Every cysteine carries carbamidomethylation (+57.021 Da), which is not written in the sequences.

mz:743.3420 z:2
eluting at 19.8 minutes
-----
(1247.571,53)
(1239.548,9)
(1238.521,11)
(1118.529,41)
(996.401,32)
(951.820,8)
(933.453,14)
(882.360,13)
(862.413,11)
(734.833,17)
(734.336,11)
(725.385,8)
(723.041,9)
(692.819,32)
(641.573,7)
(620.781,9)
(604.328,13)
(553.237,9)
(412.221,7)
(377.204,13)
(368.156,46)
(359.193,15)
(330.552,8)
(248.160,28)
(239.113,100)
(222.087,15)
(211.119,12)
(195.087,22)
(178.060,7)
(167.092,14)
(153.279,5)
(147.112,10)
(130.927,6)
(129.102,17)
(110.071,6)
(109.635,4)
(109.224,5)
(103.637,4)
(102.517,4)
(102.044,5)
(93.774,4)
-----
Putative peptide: THEGQAEENIETK
Match confidence: 99%
Molecular formula: C60H96N18O26 | Calculated monoisotopic mass: 1484.6743 Da | Precursor mass error: -3.3 ppm | Peptide ends: one end was not made by the enzyme | Stretches of unproven order: G4-Q5
Peak annotations: {"b2": 239.113, "y11": 1247.571, "b3": 368.156, "y10": 1118.529, "y12(2+)": 692.819, "b9": 996.401, "y2": 248.160, "y1-H2O": 129.102, "precursor-NH3(2+)": 734.833, "y3-H2O": 359.193, "y8": 933.453, "b8": 882.360, "y5": 604.328, "y3": 377.204, "a2": 211.119, "precursor-H2O(2+)": 734.336, "y7": 862.413, "b11": 1238.521, "y1": 147.112, "b5": 553.237, "immonium H": 110.071}

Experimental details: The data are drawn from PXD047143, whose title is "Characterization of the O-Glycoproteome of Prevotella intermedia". Sample from Prevotella intermedia ATCC 25611 = DSM 20706. Experimental condition: strain: ATCC 25611. The digesting enzyme was trypsin. Mass spectrometer used: Orbitrap Fusion Lumos.